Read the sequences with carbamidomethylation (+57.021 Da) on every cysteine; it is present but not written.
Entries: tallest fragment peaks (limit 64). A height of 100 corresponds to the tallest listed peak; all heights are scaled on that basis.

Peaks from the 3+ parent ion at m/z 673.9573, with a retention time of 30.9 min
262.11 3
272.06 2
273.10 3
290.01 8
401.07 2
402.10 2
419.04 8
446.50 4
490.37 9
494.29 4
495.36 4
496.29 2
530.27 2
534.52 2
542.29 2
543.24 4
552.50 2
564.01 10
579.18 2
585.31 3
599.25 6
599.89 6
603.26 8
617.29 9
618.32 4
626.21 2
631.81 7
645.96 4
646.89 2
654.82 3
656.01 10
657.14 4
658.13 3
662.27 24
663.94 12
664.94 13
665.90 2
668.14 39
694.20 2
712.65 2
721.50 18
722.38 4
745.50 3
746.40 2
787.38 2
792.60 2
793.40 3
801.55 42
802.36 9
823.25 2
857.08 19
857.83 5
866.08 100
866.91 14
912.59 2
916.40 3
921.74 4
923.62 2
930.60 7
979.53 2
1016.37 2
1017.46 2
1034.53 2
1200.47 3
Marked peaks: 530.27 y4; 617.29 y5; 745.50 y6; 979.53 y8; 490.37 y8++; 564.01 y9++; 663.94 y11++; 721.50 y12++; 801.55 y13++; 866.08 y14++; 930.60 y15++; 290.01 b2; 419.04 b3; 923.62 b15++; 857.08 y14-H2O++; 272.06 b2-H2O; 401.07 b3-H2O; 262.11 a2; 668.14 parent-H2O+++; 618.32 y5 M+1
Likeliest peptide: CEECDEAFSFKSNLQR (prob. 0.99)
PTMs: only the fixed ones
Calculated mass: 2018.8462 Da
Share of listed intensity explained: 62%
Cleavages seen: 11 of 15
Precursor neutral mass: 2018.850 Da

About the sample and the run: Experimental condition: run type: standard; material: synthetic tryptic peptide pool. The measurements used Orbitrap Fusion ETD as the mass spectrometer and CID for fragmentation. The fragment scans are low resolution (about ±0.5 m/z). No biological sample was used; the peptides were synthesised.